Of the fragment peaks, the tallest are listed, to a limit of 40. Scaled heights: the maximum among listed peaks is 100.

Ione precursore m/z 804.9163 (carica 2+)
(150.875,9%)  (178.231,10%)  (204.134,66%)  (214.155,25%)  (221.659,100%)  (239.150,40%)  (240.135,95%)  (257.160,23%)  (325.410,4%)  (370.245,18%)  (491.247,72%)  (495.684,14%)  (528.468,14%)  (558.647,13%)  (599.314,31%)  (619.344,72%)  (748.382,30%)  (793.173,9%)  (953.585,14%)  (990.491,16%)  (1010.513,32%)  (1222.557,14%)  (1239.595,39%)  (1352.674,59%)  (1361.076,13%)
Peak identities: no ion series assigned
Best hit: unknown
Measured neutral mass: 1607.818 Da

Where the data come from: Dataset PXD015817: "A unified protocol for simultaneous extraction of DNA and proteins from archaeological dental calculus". The sample material stems from Homo sapiens. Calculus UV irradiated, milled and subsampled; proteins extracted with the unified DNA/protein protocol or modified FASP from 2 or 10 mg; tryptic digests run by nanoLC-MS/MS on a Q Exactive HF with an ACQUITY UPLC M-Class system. Sample details: material: archaeological dental calculus. Digest: trypsin.